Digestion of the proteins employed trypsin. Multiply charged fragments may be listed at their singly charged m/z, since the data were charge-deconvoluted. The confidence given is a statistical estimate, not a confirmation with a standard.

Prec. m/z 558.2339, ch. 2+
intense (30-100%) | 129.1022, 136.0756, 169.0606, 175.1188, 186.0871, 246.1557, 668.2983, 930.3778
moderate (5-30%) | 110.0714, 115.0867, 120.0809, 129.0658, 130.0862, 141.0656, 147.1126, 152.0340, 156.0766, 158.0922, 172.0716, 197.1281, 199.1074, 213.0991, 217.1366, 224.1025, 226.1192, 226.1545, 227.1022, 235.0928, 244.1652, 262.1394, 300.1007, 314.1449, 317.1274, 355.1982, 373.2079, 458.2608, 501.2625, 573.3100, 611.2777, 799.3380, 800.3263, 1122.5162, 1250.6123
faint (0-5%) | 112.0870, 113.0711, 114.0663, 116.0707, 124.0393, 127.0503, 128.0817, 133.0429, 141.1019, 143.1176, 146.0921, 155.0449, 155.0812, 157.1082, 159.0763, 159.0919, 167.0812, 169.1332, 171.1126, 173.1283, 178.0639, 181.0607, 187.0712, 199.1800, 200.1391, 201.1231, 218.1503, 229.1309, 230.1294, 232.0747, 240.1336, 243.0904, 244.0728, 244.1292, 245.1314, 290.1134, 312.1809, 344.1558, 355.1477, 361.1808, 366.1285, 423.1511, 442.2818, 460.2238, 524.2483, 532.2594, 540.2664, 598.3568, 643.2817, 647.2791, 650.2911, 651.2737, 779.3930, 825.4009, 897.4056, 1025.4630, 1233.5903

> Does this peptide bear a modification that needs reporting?
Negative.

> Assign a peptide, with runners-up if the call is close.
GQMMGSYDAR (99%)

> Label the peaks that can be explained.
[(112.0870, "imm. R-NH3"), (136.0756, "imm. Y"), (157.1082, "y1-H2O+"), (158.0922, "a2+"), (159.0763, "int DA-CO"), (169.0606, "b2-NH3+"), (175.1188, "y1+"), (186.0871, "b2+"), (187.0712, "int DA"), (229.1309, "y2-NH3+"), (246.1557, "y2+"), (300.1007, "b3-NH3+"), (317.1274, "b3+"), (344.1558, "y3-NH3+"), (361.1808, "y3+"), (366.1285, "int SYD"), (423.1511, "int GSYD"), (524.2483, "y4+"), (611.2777, "y5+"), (650.2911, "y6-H2O+"), (651.2737, "y6-NH3+"), (668.2983, "y6+"), (799.3380, "y7+"), (930.3778, "y8+")]

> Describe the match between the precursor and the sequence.
The m/z should be 558.2341 in theory, so the error is -0.3 ppm.

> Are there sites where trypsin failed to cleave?
Missed sites: 0.

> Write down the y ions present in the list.
y1, y2, y3, y4, y5, y6, y7 and y8.